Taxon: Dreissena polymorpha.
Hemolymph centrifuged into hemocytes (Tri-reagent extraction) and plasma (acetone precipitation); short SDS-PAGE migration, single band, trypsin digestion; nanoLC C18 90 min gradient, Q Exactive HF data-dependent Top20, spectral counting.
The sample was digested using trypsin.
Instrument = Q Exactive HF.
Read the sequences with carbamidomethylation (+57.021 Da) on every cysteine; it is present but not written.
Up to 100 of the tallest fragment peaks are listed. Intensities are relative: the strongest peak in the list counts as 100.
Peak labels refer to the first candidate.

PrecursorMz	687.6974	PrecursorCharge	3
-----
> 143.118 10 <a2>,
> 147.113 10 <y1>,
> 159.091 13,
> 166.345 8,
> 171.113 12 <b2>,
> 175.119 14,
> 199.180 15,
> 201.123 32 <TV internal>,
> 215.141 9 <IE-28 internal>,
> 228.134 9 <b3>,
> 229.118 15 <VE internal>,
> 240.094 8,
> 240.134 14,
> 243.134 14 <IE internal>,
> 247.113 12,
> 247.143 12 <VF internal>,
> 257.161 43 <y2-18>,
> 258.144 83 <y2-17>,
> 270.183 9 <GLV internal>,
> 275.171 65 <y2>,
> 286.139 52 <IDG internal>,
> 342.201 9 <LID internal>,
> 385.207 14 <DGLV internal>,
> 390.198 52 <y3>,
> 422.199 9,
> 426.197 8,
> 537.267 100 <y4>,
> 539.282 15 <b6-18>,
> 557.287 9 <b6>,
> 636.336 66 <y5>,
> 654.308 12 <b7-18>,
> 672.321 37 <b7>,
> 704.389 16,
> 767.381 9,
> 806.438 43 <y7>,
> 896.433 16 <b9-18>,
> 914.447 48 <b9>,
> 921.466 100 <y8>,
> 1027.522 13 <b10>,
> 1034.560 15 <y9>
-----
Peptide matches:
#1 LGGTVEDIELIDGLVFDQK [99%]
Mods: none
Chemical formula: C92H149N21O32
Calculated mass: 2060.0678 Da
Precursor error: +1.3 ppm
Cleavages seen: 13 of 18
Order taken from the database: L1-G2, T4-E6, I8-E9, G13-L14